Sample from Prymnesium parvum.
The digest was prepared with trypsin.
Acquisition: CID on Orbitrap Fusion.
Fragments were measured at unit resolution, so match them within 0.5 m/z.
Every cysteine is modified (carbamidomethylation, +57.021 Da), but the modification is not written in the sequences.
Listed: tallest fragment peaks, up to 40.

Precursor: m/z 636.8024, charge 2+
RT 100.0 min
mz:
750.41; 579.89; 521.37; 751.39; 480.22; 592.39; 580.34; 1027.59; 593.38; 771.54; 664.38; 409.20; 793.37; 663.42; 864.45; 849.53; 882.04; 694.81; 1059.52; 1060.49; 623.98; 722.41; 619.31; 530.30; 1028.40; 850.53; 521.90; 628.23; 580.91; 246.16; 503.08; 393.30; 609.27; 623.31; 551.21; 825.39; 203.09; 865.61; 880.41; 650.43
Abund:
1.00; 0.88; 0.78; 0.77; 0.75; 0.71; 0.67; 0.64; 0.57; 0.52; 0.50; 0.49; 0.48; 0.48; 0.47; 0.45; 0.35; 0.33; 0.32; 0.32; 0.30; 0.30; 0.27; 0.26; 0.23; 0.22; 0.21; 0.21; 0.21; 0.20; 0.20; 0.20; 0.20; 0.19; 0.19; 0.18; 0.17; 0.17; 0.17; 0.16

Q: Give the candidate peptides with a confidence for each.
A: NMYAALESFAR (99%)

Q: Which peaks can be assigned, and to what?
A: 246.16 -> b2 or y2; 393.30 -> y3; 409.20 -> b3; 480.22 -> b4 or y4; 551.21 -> b5; 579.89 -> y10++; 609.27 -> y5; 664.38 -> b6; 722.41 -> y6; 793.37 -> y7 or b7; 864.45 -> y8; 865.61 -> y8 M+1; 880.41 -> b8; 1027.59 -> y9; 1028.40 -> y9 M+1

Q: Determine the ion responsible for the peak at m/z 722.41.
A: The signal at m/z 722.41 corresponds to y6, namely the last 6 residues (LESFAR), charge 1+.